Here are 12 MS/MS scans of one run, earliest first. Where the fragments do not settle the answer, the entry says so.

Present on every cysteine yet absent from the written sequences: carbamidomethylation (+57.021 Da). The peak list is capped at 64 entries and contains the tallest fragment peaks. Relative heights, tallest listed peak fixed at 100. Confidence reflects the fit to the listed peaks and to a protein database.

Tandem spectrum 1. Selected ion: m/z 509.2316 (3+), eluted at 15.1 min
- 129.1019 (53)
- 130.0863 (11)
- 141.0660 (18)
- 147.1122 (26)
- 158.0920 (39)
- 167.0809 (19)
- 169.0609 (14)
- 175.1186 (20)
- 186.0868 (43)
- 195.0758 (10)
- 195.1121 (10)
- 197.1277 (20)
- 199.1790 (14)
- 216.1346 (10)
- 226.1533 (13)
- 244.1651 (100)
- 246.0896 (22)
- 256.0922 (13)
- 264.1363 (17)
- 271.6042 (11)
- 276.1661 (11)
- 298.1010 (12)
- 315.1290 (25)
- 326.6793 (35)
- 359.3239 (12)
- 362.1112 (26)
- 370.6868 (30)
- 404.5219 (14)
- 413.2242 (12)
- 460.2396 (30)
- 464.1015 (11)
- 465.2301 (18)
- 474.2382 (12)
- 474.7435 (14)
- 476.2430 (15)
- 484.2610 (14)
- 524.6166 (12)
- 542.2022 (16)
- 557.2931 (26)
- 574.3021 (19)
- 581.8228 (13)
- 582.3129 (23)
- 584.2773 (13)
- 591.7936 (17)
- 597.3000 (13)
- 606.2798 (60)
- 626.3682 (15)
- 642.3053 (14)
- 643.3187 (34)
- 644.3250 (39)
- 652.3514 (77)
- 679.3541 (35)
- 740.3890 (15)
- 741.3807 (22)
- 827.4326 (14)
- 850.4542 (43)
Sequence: NAEPPS[+79.9663]PTPAAHTR - secure
Mods: phosphorylation on S6
Calculated mass: 1524.6722 Da
Ions assigned: 175.1186 is y1, 276.1661 is y2, 413.2242 is y3, 484.2610 is y4, 652.3514 is y6, 326.6793 is y6++, 850.4542 is y8, 606.2798 is y11++, 404.5219 is y11+++, 186.0868 is b2, 315.1290 is b3, 460.2396 is y9-H3PO4++, 557.2931 is y11-H3PO4++, 169.0609 is b2-NH3, 298.1010 is b3-NH3, 158.0920 is a2, 362.1112 is internal PPS[+79.9663]

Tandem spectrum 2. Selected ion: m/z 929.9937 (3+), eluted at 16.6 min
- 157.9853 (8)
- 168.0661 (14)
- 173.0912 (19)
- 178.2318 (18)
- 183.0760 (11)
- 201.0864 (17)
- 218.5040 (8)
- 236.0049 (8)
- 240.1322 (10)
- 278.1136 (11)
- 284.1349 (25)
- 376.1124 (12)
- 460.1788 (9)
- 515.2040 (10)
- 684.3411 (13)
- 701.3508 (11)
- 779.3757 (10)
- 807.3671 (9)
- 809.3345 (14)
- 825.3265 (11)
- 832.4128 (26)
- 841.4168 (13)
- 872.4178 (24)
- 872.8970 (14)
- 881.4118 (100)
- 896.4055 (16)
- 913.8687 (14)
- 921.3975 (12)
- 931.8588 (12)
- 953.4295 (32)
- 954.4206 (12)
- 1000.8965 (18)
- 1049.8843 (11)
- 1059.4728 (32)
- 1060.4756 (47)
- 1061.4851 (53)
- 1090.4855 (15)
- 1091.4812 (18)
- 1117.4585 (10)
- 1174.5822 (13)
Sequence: EAYNDS[+79.9663]S[+79.9663]DEESSSHHGPGVQCAHQ - outside chance; EAYNDSS[+79.9663]DEESS[+79.9663]SHHGPGVQCAHQ - outside chance; EAYNDSS[+79.9663]DEES[+79.9663]SSHHGPGVQCAHQ - outside chance; EAYNDS[+79.9663]SDEESS[+79.9663]SHHGPGVQCAHQ - outside chance
Positional isomers that this scan does not fully resolve.
Ions assigned for the leading candidate: 284.1349 is y2, 515.2040 is y4, 896.4055 is y8, 953.4295 is y9, 1090.4855 is y10, 809.3345 is y15++, 201.0864 is b2, 183.0760 is b2-H2O, 460.1788 is b4-H2O, 173.0912 is a2, 1091.4812 is y10 M+1

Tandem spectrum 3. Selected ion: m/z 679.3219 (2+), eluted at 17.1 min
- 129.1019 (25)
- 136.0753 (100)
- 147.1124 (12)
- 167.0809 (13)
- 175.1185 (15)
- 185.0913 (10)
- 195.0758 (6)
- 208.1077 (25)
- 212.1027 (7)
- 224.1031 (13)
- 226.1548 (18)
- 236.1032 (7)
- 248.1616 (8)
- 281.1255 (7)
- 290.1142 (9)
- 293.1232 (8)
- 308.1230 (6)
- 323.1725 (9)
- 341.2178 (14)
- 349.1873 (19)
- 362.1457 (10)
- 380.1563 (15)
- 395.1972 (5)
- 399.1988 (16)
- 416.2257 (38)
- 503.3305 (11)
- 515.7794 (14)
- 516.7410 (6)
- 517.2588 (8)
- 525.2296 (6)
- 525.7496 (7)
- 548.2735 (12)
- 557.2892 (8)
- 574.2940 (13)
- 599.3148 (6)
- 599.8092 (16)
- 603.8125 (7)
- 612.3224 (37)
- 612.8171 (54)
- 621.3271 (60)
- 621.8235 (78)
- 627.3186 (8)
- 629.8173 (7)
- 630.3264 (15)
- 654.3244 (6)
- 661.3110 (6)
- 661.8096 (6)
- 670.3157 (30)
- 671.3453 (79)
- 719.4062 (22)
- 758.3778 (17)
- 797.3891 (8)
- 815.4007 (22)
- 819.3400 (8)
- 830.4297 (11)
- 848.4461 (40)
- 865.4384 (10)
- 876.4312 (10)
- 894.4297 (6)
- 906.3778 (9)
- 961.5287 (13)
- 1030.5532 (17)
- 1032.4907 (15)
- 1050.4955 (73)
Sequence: QTS[+79.9663]IETDRVTK - probable
Mods: phosphorylation on S3
Calculated mass: 1356.6286 Da
Ions assigned: 147.1124 is y1, 248.1616 is y2, 503.3305 is y4, 719.4062 is y6, 848.4461 is y7, 961.5287 is y8, 129.1019 is y1-H2O, 830.4297 is y7-H2O, 1030.5532 is y9-H3PO4, 515.7794 is y9-H3PO4++, 212.1027 is b2-H2O, 557.2892 is b10-H3PO4++, 630.3264 is parent-H3PO4++, 670.3157 is parent-H2O++

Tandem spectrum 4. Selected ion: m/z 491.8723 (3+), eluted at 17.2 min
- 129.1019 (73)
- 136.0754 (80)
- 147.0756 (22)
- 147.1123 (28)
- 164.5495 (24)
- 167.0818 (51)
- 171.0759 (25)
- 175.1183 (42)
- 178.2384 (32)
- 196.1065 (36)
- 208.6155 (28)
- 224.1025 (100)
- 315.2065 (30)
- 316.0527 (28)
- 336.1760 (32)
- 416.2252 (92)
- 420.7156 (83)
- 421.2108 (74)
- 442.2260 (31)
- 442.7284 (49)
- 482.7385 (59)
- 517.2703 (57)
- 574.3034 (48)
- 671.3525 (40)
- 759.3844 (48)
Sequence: SGYSS[+79.9663]PGSPGTPGSR - uncertain; SGYSSPGS[+79.9663]PGTPGSR - outside chance; SGYS[+79.9663]SPGSPGTPGSR - outside chance; S[+79.9663]GYSSPGSPGTPGSR - outside chance
Positional isomers that this scan does not fully resolve.
Ions assigned for the leading candidate: 175.1183 is y1, 416.2252 is y4, 208.6155 is y4++, 517.2703 is y5, 671.3525 is y7, 336.1760 is y7++, 136.0754 is imm(Y)

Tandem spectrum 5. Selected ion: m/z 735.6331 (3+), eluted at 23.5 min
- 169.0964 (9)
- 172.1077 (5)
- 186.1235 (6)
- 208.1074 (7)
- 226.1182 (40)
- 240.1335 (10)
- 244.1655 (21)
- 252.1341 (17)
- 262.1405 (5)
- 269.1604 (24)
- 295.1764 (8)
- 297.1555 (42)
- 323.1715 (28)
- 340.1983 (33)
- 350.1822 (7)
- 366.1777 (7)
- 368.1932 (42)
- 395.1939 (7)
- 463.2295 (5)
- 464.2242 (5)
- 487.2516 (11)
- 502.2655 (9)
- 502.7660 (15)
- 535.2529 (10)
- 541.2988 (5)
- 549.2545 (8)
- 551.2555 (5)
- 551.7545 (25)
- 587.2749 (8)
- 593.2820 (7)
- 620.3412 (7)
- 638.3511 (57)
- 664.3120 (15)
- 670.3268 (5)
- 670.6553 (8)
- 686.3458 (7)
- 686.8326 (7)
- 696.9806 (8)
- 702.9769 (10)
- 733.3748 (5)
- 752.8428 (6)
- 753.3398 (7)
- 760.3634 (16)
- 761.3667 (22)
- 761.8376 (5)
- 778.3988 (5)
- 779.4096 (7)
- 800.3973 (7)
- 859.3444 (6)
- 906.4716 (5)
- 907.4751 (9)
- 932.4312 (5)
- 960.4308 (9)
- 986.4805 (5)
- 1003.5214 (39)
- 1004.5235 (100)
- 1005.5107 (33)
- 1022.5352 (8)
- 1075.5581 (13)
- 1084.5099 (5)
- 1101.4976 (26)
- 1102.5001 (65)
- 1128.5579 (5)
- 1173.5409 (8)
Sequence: SPRPQSFCHS[+79.9663]SSIS[+79.9663]PQDK - outside chance; SPRPQSFCHSS[+79.9663]SIS[+79.9663]PQDK - outside chance; SPRPQSFCHSSS[+79.9663]IS[+79.9663]PQDK - outside chance; SPRPQSFCHS[+79.9663]S[+79.9663]SISPQDK - outside chance
Positional isomers that this scan does not fully resolve.
Ions assigned for the leading candidate: 262.1405 is y2, 487.2516 is y4, 800.3973 is b7, 960.4308 is b8, 549.2545 is b9++, 859.3444 is b15-H3PO4++, 702.9769 is parent-H3PO4+++

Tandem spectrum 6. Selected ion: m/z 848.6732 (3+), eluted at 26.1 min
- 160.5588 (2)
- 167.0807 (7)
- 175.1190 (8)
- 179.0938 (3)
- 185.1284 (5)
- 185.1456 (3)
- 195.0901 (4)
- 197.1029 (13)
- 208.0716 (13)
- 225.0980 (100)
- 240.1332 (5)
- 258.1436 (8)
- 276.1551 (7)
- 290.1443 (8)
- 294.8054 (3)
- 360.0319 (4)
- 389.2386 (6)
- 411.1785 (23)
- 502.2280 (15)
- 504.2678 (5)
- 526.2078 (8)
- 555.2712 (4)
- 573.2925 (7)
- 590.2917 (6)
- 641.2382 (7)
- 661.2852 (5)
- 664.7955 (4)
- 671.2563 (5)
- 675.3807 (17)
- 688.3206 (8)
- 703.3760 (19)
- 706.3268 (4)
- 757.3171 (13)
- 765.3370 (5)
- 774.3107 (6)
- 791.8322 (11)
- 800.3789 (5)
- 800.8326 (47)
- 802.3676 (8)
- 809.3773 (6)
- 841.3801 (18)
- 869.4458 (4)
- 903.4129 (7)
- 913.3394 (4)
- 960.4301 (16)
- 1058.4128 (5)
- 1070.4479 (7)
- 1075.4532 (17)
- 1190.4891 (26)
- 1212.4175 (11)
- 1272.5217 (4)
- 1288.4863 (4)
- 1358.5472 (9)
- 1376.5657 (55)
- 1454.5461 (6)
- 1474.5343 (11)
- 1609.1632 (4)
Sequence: RGSTTSIPS[+79.9663]PQS[+79.9663]DGGDPNQPDDR - probable
Mods: phosphorylation on S9 and phosphorylation on S12
Calculated mass: 2542.9963 Da
Ions assigned: 175.1190 is y1, 290.1443 is y2, 502.2280 is y4, 841.3801 is y7, 1070.4479 is y10, 590.2917 is b6, 703.3760 is b7, 1474.5343 is b13, 197.1029 is b2-NH3, 869.4458 is b9-H3PO4, 671.2563 is b12-H2O++, 1376.5657 is b13-H3PO4, 675.3807 is a7

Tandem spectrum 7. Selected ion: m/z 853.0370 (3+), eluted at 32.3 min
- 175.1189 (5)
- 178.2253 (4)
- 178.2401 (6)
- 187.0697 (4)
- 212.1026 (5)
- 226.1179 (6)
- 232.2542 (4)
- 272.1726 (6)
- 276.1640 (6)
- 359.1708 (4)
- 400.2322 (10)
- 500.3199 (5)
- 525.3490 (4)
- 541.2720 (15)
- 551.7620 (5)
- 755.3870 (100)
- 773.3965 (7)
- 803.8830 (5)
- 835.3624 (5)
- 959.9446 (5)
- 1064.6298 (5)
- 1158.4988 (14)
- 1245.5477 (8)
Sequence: SRDLS[+79.9663]PPDNHLSPQNDDSPETR - favoured; SRDLSPPDNHLS[+79.9663]PQNDDSPETR - outside chance
Positional isomers that this scan does not fully resolve.
Ions assigned for the leading candidate: 175.1189 is y1, 276.1640 is y2, 1158.4988 is y10, 1245.5477 is y11, 959.9446 is y17++, 359.1708 is b3, 541.2720 is b5-H3PO4

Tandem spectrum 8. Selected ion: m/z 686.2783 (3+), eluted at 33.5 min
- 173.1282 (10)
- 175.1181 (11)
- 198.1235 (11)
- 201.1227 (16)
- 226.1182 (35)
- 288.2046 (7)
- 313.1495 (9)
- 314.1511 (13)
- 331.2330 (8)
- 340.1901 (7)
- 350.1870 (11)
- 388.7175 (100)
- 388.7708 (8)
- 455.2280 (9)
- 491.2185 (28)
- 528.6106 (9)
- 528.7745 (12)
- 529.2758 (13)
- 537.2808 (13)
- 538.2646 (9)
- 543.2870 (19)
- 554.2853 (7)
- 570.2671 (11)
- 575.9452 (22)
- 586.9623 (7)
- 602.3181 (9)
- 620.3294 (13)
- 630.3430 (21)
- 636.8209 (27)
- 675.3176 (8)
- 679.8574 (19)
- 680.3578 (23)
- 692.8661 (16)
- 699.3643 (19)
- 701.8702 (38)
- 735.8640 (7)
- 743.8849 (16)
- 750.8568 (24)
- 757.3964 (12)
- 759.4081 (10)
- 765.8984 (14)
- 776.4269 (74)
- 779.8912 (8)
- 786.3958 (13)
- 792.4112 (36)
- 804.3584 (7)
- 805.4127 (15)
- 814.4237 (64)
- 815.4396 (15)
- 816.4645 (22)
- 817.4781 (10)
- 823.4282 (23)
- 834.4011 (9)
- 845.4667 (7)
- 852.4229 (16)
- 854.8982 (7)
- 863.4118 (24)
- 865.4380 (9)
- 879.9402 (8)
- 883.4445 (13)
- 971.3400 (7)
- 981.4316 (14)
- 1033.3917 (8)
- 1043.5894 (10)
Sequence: KDSFS[+79.9663]QESSPSS[+79.9663]PSDLAK - outside chance; KDS[+79.9663]FSQESSPSS[+79.9663]PSDLAK - outside chance; KDSFSQESS[+79.9663]PSS[+79.9663]PSDLAK - outside chance; KDSFSQES[+79.9663]SPSS[+79.9663]PSDLAK - outside chance
Positional isomers that this scan does not fully resolve.
Ions assigned for the leading candidate: 331.2330 is y3, 630.3430 is y6, 981.4316 is y9, 491.2185 is y9++, 201.1227 is y2-NH3, 699.3643 is y7-H3PO4, 350.1870 is y7-H3PO4++, 786.3958 is y8-H3PO4, 883.4445 is y9-H3PO4, 226.1182 is b2-H2O, 313.1495 is b3-H2O, 675.3176 is b6-H3PO4, 804.3584 is b7-H3PO4, 971.3400 is b8-H2O

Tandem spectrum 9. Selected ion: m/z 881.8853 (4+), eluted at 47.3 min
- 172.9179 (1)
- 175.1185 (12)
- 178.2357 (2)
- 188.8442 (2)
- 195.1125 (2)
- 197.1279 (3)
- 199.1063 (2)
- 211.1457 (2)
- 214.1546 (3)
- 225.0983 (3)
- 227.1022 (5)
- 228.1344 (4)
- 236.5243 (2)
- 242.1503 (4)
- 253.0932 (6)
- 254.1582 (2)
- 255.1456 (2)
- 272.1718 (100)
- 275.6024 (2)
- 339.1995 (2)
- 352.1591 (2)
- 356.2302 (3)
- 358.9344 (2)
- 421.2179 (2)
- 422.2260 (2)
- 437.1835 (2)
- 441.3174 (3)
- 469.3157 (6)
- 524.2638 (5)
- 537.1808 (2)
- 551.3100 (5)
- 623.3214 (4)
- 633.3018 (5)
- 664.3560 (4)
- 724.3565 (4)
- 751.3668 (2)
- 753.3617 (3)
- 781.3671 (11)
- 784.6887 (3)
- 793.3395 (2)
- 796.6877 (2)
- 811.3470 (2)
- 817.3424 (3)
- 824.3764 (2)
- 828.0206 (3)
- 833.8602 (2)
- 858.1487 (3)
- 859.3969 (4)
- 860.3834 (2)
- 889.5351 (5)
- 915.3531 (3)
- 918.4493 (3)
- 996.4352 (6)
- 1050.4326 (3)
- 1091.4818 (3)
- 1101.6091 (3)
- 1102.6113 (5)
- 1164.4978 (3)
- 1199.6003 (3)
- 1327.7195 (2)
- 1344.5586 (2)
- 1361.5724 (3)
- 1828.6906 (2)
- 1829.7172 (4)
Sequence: KVQIPVSHPDPEPVS[+79.9663]DNEDDSYDEEVHDPR - favoured; KVQIPVSHPDPEPVSDNEDDS[+79.9663]YDEEVHDPR - outside chance
Positional isomers that this scan does not fully resolve.
Ions assigned for the leading candidate: 175.1185 is y1, 272.1718 is y2, 524.2638 is y4, 623.3214 is y5, 996.4352 is y8, 1361.5724 is y11, 356.2302 is b3, 469.3157 is b4, 889.5351 is b8, 1101.6091 is b10, 551.3100 is b10++, 1327.7195 is b12, 664.3560 is b12++, 255.1456 is y2-NH3, 1344.5586 is y11-NH3, 1050.4326 is y18-H3PO4++, 211.1457 is b2-NH3, 339.1995 is b3-NH3, 441.3174 is a4, 197.1279 is internal PV, 199.1063 is internal PE-CO, 214.1546 is internal QI-CO, 225.0983 is internal SH, 227.1022 is internal PE, 228.1344 is internal VQ, 242.1503 is internal QI, 253.0932 is internal HD, 421.2179 is internal PVSH, 537.1808 is internal YDEE, 633.3018 is internal PVSHPD

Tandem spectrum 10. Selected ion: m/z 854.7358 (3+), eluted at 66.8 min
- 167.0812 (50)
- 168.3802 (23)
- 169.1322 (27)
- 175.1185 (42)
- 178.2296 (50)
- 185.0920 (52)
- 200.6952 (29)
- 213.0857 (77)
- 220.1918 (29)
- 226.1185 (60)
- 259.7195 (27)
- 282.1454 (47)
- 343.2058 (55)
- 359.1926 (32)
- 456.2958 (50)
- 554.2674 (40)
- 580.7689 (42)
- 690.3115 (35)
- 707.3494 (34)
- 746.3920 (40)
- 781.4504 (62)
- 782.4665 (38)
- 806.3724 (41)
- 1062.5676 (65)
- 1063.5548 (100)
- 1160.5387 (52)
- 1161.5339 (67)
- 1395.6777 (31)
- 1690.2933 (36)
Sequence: [+42.0106]-AAGPQSSGAAVSAAAYPDS[+79.9663]PVELPAR - probable
Mods: acetylation on the N-terminus and phosphorylation on S19
Calculated mass: 2561.1799 Da
Ions assigned: 175.1185 is y1, 343.2058 is y3, 456.2958 is y4, 781.4504 is y7, 1160.5387 is y10, 580.7689 is y10++, 185.0920 is b2, 554.2674 is b6, 1062.5676 is y10-H3PO4, 167.0812 is b2-H2O, 226.1185 is internal AGP, 1161.5339 is y10 M+1

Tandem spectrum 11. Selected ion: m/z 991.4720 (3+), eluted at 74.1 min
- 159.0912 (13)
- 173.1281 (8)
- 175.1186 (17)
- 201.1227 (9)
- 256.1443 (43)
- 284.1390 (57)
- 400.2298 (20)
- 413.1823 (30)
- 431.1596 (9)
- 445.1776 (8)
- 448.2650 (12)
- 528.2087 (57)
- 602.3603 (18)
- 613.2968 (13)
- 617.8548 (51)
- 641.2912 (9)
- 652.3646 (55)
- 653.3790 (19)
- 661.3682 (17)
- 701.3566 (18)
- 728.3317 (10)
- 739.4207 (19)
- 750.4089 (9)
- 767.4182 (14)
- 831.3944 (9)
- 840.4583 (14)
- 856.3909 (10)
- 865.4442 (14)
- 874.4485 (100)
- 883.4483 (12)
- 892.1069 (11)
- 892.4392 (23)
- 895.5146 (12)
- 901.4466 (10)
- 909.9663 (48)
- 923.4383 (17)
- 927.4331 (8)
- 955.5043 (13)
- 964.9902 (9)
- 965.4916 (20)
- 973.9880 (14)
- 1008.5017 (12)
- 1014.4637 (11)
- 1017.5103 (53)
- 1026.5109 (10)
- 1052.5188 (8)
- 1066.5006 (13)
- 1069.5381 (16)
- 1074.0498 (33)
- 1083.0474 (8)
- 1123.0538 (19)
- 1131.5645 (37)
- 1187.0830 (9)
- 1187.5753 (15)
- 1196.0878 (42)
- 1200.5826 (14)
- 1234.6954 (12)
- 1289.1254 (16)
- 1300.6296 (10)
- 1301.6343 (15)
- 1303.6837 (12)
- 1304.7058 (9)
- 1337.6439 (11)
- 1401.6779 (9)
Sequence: LSPWEDLSQAPTMDS[+79.9663]PLEKNPRPAGR - probable
Mods: phosphorylation on S15
Calculated mass: 2971.3899 Da
Ions assigned: 175.1186 is y1, 400.2298 is y4, 653.3790 is y6, 767.4182 is y7, 895.5146 is y8, 448.2650 is y8++, 1234.6954 is y11, 617.8548 is y11++, 1401.6779 is y12, 701.3566 is y12++, 923.4383 is y16++, 1066.5006 is y19++, 1123.0538 is y20++, 201.1227 is b2, 613.2968 is b5, 728.3317 is b6, 750.4089 is y7-NH3, 652.3646 is y12-H3PO4++, 874.4485 is y16-H3PO4++, 909.9663 is y17-H3PO4++, 973.9880 is y18-H3PO4++, 1014.4637 is y18-NH3++, 1017.5103 is y19-H3PO4++, 1074.0498 is y20-H3PO4++, 1131.5645 is y21-H3PO4++, 1196.0878 is y22-H3PO4++, 1289.1254 is y23-H3PO4++, 1337.6439 is y24-H3PO4++, 173.1281 is a2, 256.1443 is internal PW-CO, 284.1390 is internal PW, 413.1823 is internal PWE, 445.1776 is internal PTMD, 528.2087 is internal PWED, 641.2912 is internal PWEDL, 159.0912 is imm(W)

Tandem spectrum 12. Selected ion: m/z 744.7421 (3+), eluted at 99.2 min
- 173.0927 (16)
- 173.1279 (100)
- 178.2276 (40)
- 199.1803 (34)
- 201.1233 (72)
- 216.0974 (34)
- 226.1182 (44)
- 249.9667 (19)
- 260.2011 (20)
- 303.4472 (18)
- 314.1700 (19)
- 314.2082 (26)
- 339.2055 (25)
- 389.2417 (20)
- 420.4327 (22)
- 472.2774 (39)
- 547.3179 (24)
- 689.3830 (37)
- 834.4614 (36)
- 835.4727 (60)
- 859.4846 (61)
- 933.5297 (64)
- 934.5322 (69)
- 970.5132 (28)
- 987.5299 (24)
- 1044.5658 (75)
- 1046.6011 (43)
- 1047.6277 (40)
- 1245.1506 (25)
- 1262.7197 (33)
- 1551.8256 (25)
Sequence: SLLSSASATVATVGQGISNVIEK - probable
Mods: none
Calculated mass: 2231.2009 Da
Ions assigned: 389.2417 is y3, 689.3830 is y6, 859.4846 is y8, 987.5299 is y9, 1044.5658 is y10, 201.1233 is b2, 314.2082 is b3, 970.5132 is b11-H2O, 173.1279 is a2

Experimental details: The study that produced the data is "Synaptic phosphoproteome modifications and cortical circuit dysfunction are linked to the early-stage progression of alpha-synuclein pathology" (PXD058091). Sample species: Mus musculus. Conditions of this sample: strain: C57; material: sensorimotor cortex homogenate; treatment: alpha-synuclein preformed fibrils; time: 3 months post-injection; extract: phosphopeptide enrichment (PolyMAC). Peptides were generated by digestion with trypsin. The mass spectrometer used was Orbitrap Fusion Lumos, with HCD as the fragmentation method.